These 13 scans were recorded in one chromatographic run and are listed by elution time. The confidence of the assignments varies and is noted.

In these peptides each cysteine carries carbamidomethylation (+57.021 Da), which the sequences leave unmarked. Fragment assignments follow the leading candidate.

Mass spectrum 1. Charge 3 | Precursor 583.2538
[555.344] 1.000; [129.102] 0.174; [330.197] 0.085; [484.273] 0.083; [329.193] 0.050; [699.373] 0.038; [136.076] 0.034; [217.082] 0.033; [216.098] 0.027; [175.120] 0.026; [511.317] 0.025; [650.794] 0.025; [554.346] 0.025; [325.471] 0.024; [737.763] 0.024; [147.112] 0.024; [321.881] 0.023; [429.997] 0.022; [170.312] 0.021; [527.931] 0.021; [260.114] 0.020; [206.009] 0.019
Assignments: none
ID: no peptide assigned

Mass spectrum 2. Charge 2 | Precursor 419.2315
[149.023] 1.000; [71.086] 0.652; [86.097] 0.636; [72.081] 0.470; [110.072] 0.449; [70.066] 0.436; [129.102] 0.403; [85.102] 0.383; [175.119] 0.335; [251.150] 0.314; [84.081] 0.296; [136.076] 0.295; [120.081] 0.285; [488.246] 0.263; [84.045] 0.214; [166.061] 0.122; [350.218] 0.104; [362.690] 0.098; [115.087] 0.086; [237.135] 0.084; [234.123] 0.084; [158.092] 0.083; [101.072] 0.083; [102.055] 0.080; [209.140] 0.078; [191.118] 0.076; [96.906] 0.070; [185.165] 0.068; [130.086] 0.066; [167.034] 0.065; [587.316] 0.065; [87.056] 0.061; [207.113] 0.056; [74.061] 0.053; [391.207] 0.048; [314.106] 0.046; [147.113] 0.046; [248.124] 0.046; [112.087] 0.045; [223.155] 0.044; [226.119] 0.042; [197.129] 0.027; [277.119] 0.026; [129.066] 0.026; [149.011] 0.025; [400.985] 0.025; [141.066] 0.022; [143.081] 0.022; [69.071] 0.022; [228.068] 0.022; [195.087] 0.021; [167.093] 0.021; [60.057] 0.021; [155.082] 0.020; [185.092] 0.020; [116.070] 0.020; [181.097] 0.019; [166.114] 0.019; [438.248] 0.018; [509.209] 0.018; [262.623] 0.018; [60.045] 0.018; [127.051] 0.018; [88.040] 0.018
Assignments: y1+ +R (175.119) | y4+ +PTD (488.246) | y5+ +V (587.316) | y6++ +H (362.690) | b2+ +IH (251.150) | b3+ +V (350.218) | y1-NH3+ (158.092) | a2+ (223.155) | P immonium (70.066) | V immonium (72.081) | T immonium (74.061) | L/I immonium (86.097) | D immonium (88.040) | H immonium (110.072) | R-NH3 immonium (112.087)
ID: IHVPTDR
Conf.: 0.45
Next best: another sequence or form (0.55)

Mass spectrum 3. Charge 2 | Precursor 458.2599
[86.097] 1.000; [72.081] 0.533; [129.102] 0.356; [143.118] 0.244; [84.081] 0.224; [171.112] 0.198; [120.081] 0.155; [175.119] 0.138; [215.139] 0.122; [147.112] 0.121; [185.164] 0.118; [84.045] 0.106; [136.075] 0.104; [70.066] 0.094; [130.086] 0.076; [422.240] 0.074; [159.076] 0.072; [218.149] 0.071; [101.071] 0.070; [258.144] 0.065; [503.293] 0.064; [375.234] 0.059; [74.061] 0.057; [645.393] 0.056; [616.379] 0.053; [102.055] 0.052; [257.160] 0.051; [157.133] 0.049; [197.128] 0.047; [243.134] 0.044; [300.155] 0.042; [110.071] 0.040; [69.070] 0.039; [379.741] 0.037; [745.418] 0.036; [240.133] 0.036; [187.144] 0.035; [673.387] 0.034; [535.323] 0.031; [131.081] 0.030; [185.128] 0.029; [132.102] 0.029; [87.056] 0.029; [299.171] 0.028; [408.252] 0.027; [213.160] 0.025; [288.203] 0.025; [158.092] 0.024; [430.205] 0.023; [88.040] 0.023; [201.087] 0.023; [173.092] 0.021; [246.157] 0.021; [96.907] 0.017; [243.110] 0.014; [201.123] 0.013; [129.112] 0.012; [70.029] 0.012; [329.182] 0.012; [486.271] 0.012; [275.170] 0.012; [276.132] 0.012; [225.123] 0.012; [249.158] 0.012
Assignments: none
ID: none found
Some peaks fit a peptide that may have been co-isolated: VAEIQSLR (2+, m/z 458.27): b2+ (171.112) | y1+ (175.119) | y2+ (288.203) | b3+ (300.155) | y3+ (375.234) | y4+ (503.293) | y5+ (616.379) | y6+ (745.418)

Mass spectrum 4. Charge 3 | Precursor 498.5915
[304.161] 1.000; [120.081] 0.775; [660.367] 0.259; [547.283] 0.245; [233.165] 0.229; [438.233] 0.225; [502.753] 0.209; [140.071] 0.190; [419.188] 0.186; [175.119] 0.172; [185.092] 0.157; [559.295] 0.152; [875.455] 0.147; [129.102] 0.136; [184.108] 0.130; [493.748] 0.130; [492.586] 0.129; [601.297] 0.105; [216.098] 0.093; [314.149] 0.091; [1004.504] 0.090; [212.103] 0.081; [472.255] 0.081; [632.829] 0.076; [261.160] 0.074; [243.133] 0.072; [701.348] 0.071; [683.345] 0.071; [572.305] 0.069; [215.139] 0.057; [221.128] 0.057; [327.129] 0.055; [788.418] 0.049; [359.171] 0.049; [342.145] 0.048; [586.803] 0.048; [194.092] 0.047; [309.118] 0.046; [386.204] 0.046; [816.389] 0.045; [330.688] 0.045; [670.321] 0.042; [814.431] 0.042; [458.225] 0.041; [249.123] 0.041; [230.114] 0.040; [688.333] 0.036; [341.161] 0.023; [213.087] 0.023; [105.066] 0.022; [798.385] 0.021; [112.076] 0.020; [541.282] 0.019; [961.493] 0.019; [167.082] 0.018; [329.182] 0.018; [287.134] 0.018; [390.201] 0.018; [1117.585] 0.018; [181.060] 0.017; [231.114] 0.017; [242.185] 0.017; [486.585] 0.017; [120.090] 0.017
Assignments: y1+ +R (175.119) | y10++ (632.829) | y11++ +T (683.345) | b2+ +QT (230.114) | b7+ (875.455) | b7++ (438.233) | b9+ +LE (1117.585) | b9++ (559.295) | y8-H2O+ (961.493) | b2-H2O+ (212.103) | b2-NH3+ (213.087) | b4-H2O++ (249.123) | precursor-H2O+++ (492.586) | F immonium (120.081)
ID: QTRERFGLEMAR
Conf.: 0.30
Next best: another sequence or form (0.70)

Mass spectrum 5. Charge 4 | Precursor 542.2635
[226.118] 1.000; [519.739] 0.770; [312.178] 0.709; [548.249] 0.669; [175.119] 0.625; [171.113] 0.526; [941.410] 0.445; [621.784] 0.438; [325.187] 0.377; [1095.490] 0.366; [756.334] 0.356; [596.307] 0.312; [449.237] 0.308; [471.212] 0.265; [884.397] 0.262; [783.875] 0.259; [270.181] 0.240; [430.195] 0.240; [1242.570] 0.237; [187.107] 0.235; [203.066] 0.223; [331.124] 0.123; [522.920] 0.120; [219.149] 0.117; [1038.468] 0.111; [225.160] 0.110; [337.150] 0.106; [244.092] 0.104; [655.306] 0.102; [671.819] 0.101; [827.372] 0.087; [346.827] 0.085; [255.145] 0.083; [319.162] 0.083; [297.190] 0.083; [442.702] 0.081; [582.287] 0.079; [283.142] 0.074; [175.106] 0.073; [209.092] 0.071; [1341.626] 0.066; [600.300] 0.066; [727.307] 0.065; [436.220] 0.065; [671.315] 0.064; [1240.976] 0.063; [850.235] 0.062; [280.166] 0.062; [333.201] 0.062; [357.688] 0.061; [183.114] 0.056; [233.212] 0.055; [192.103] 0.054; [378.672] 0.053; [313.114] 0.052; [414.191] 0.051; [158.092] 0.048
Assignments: none
ID: no confident match

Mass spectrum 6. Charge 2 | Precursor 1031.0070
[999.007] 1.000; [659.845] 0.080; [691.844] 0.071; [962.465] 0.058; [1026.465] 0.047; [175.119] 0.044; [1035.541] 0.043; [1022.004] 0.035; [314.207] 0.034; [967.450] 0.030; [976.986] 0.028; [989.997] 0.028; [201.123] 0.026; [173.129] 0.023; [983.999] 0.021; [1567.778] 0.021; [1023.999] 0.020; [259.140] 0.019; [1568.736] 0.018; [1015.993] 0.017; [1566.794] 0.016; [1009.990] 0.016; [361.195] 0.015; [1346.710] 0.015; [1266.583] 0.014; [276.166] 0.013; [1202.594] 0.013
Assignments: y1+ +R (175.119) | y2+ +T (276.166) | y12++ (691.844) | b2+ +SL (201.123) | b3+ +L (314.207) | y2-NH3+ (259.140) | y12-CH4SO++ (659.845) | a2+ (173.129) | precursor-CH4SO++ (999.007) | precursor-H2O++ (1022.004)
ID: SLLYSDITRPGGNM[+15.9949]YTTR
Conf.: 0.90
Chemical formula: C88H141N25O30S | Bonds covered: 5 of 17 | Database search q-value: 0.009 | Stretches of unproven order: S1-L2, Y4-D6, I7-T16

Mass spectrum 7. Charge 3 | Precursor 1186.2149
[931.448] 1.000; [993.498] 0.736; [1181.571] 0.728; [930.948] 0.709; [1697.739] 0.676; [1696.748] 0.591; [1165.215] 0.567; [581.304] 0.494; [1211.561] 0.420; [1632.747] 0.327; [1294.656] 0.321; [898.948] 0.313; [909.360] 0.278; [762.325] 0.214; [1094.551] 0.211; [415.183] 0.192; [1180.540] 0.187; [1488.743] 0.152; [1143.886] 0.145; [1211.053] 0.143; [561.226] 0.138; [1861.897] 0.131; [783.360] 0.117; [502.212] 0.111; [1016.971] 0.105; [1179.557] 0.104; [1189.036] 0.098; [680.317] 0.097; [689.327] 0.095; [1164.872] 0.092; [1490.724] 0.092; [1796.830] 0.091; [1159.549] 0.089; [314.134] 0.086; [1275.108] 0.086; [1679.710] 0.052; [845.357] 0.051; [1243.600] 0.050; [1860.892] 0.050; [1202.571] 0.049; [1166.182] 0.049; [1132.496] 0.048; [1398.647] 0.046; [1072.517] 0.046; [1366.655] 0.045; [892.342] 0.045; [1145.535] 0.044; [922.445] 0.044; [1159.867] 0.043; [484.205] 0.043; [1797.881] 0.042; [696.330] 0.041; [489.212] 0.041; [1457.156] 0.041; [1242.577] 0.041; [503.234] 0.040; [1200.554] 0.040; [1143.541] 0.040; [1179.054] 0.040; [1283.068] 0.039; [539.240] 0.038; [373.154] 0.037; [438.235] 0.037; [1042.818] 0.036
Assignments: y5+ (581.304) | y6+ +D (696.330) | y7+ +S (783.360) | y9+ +PI (993.498) | y10+ +T (1094.551) | y11+ +S (1181.571) | y12+ +L (1294.656) | y14+ +GH (1488.743) | y17+ +PQM[+15.9949] (1860.892) | y17++ (930.948) | y19++ +GD (1016.971) | y22++ +PYQ (1211.053) | y23++ +K (1275.108) | b7+ (762.325) | b8+ +M[+15.9949] (909.360) | b15+ (1696.748) | y17-CH4SO++ (898.948) | y22-CH4SO++ (1179.054) | b3-H2O+ (314.134) | b4-H2O+ (415.183) | b5-H2O+ (502.212) | b8-CH4SO+ (845.357) | b8-NH3+ (892.342) | b15-CH4SO+ (1632.747) | b15-NH3+ (1679.710) | precursor-NH3+++ (1180.540) | internal PQM[+15.9949] (373.154) | internal NQM[+15.9949]V (489.212) | internal PYQGD (561.226) | internal PQM[+15.9949]GHL (680.317) | y17++ 13C (931.448) | y22-CH4SO++ 13C (1179.557) | b15+ 13C (1697.739)
ID: [+42.0106]-TTSTSNQM[+15.9949]VKPYQGDPQM[+15.9949]GHLSTPISDSAFTR
Conf.: 0.90
Chemical formula: C149H234N42O55S2 | Bonds covered: 14 of 31 | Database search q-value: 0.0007 | Stretches of unproven order: T1-Q7, P11-Q13, G14-D15, P16-M18, G19-H20, P24-I25, S28-R32

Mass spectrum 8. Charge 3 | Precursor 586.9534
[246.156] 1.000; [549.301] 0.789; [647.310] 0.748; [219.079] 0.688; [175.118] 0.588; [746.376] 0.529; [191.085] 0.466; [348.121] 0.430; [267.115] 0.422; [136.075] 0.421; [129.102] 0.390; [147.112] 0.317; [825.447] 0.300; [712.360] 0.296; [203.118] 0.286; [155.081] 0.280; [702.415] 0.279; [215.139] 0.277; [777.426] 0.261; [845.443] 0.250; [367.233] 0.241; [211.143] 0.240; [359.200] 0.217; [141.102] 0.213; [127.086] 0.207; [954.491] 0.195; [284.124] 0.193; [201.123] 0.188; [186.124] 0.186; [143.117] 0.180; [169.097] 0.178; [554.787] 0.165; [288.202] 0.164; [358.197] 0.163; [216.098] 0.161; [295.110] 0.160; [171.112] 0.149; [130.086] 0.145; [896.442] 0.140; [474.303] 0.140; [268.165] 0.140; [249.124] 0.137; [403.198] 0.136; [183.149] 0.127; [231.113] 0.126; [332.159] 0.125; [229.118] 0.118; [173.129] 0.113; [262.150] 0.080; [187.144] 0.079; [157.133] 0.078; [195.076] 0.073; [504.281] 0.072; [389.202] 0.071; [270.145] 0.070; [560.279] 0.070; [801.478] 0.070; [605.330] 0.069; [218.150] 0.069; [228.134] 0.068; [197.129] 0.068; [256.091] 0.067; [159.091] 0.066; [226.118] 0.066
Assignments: none
ID: no confident match

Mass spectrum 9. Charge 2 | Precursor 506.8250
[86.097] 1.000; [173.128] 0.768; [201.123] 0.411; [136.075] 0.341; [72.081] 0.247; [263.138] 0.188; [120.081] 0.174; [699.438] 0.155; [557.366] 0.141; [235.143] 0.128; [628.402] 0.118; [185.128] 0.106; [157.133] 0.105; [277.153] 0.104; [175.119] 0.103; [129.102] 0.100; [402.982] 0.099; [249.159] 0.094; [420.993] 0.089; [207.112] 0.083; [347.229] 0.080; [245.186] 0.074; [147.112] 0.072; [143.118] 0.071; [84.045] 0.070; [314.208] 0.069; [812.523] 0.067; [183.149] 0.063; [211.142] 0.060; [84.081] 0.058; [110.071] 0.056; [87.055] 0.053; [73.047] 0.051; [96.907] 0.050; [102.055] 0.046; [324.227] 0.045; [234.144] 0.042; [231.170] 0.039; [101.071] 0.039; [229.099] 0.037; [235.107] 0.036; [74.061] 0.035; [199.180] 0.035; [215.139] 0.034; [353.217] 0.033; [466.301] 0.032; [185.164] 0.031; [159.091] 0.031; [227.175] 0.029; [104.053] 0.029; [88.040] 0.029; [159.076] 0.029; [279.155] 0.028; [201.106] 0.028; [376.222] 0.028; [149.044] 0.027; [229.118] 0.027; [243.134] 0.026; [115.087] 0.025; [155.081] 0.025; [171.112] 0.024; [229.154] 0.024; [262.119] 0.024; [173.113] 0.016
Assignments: y1+ +K (147.112) | y2+ +S (234.144) | y3+ +L (347.229) | y5+ +PI (557.366) | y6+ +A (628.402) | y7+ +A (699.438) | y8+ +L (812.523) | b2+ +SL (201.123) | b3+ +L (314.208) | y1-H2O+ (129.102) | a2+ (173.128) | internal LA-CO (157.133) | internal PI-CO (183.149) | internal LA (185.128) | internal LL-CO (199.180) | internal PI (211.142) | internal LL (227.175) | internal PIL (324.227) | internal LAAP (353.217) | K-NH3 immonium (84.081) | L/I immonium (86.097)
ID: SLLAAPILSK
Conf.: 0.95
Chemical formula: C47H85N11O13 | Bonds covered: 7 of 9 | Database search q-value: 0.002 | Stretches of unproven order: S1-L2, P6-I7

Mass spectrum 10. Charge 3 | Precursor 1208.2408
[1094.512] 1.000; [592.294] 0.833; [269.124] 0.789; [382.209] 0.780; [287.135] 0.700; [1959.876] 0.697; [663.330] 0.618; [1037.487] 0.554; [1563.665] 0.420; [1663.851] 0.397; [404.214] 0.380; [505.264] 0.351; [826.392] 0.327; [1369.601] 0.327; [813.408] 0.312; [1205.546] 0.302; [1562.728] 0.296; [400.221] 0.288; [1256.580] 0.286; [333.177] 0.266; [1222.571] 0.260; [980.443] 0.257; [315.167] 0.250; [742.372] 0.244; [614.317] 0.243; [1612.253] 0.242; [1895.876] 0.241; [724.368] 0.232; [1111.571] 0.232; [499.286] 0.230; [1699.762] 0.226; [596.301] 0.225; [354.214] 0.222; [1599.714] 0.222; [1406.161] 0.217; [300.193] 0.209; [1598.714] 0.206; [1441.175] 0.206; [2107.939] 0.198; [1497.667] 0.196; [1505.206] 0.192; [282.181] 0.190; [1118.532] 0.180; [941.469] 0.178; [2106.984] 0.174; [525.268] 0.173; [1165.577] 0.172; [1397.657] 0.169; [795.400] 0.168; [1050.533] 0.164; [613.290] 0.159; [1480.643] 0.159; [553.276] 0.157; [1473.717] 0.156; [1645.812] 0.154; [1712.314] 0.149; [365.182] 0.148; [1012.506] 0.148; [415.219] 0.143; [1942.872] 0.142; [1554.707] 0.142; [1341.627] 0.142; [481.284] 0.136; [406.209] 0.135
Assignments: y3+ +EGK (333.177) | y4+ +A (404.214) | y5+ +T (505.264) | y6+ +S (592.294) | y7+ +A (663.330) | y8+ +Y (826.392) | y10+ +PN (1037.487) | y11+ +G (1094.512) | y12+ +Q (1222.571) | y25++ (1397.657) | y3-H2O+ (315.167) | y12-NH3+ (1205.546) | internal GPN (269.124) | internal SLV-H2O (282.181) | internal SLV (300.193) | internal YNK (406.209) | internal SLVD (415.219) | internal YNKF (553.276)
ID: SQSLVDGAAQAVYNKFPYTTQMQGPNYASTAEGK
Conf.: 0.90
Chemical formula: C158H240N42O54S | Bonds covered: 10 of 33 | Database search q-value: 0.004 | Stretches of unproven order: S1-A9, Q10-M22, P25-N26, E32-K34

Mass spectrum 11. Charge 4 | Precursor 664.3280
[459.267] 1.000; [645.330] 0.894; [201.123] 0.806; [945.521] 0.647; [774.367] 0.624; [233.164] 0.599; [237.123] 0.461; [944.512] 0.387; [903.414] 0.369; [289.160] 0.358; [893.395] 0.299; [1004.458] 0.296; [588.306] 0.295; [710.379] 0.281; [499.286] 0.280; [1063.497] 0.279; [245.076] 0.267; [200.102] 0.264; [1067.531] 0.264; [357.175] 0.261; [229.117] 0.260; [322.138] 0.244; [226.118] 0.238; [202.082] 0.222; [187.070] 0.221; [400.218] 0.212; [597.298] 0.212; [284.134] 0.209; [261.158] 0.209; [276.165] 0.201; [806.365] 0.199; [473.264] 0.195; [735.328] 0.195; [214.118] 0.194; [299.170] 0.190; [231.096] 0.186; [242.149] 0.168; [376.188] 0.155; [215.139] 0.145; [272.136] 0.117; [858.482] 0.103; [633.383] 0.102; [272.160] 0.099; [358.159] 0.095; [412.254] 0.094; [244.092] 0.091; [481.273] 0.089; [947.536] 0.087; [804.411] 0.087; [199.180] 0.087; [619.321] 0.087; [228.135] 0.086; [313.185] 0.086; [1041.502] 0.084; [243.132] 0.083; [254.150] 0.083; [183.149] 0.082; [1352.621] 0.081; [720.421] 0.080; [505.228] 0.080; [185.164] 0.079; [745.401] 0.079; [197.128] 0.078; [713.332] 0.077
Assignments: y2+ +NR (289.160) | y4+ +GI (459.267) | y5+ +E (588.306) | y6+ +G (645.330) | y7+ +E (774.367) | y8+ +E (903.414) | y9+ +T (1004.458) | b2+ +SI (201.123) | b3+ +A (272.160) | b4+ +Q (400.218) | b5+ +V (499.286) | y2-NH3+ (272.136) | b3-H2O+ (254.150) | b5-H2O+ (481.273) | internal GEG (244.092) | internal AQV (299.170) | internal IAQ (313.185) | internal GEGI (357.175) | internal IAQV (412.254)
ID: SIAQVLKDEGFISDFTEEGEGINR
Conf.: 0.90
Chemical formula: C115H180N30O42 | Bonds covered: 11 of 23 | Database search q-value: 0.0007 | Stretches of unproven order: S1-I2, L6-F15, G21-I22, N23-R24

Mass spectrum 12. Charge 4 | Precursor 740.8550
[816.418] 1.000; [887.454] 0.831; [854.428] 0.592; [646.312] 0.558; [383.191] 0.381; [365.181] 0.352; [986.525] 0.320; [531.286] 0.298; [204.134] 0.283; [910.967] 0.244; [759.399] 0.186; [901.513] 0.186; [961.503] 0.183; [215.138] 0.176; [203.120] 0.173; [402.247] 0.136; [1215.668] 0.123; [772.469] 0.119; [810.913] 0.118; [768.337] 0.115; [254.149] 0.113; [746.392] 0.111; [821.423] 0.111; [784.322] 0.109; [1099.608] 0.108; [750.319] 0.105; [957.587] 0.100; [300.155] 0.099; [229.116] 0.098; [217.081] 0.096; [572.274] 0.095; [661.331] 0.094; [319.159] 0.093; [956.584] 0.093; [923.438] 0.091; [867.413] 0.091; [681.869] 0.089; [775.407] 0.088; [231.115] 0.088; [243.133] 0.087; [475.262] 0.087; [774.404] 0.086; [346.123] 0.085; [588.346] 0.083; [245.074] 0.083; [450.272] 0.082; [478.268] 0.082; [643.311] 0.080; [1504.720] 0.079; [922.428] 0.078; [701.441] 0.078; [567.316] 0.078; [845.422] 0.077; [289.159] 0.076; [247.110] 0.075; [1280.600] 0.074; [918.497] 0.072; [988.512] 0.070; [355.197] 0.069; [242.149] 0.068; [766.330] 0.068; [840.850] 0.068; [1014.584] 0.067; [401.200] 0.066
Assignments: y2+ +NR (289.159) | y3+ +I (402.247) | y4+ +E (531.286) | y5+ +D (646.312) | y6+ +I (759.399) | y7+ +G (816.418) | y8+ +A (887.454) | y9+ +V (986.525) | y10+ +L (1099.608) | b2+ +MV (231.115) | b6+ (768.337) | b7+ +V (867.413) | b6-H2O+ (750.319) | a2+ (203.120) | internal EI-CO (215.138) | internal DE-CO (217.081) | internal ID (229.116) | internal AGI (242.149) | internal EI (243.133) | internal DE (245.074)
ID: MVTYCLVAGGTGPM[+15.9949]DEYLVAGIDEINR
Conf.: 0.85
Next best: M[+15.9949]VTYCLVAGGTGPMDEYLVAGIDEINR (0.05)
Chemical formula: C127H202N32O43S3 | Bonds covered: 12 of 26 | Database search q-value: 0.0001 | Stretches of unproven order: M1-V2, T3-L6, A8-Y17, N26-R27

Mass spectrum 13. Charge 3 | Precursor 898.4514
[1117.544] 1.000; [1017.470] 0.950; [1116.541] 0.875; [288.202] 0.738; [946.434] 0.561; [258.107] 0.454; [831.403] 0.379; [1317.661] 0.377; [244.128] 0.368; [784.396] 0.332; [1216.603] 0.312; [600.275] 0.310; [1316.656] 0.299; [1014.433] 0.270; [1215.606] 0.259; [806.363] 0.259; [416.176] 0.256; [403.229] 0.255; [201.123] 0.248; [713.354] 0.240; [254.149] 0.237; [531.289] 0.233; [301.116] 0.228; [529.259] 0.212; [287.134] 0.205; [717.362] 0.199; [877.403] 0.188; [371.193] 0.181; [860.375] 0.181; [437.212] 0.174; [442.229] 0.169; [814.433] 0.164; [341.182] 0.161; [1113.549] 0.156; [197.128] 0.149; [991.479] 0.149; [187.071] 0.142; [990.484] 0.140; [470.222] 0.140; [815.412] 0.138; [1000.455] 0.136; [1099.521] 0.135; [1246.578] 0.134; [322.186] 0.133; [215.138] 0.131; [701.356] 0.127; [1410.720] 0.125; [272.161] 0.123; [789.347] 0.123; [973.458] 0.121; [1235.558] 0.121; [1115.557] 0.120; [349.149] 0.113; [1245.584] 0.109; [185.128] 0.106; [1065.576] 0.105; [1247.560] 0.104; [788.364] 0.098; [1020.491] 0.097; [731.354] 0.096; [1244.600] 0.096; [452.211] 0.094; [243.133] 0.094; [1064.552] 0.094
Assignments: none
ID: unidentified

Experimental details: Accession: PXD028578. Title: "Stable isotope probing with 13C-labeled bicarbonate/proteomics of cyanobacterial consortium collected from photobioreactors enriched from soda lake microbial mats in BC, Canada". The sample: organism: cyanobacterial consortium (Candidatus Phormidium alkaliphilum with heterotrophic bacteria); material: cell pellet; treatment: 13C-bicarbonate (2% 13C); setting: stirred photobioreactor, 16:8 h light:dark. Digestion protease: trypsin. Measured on Q Exactive (HCD).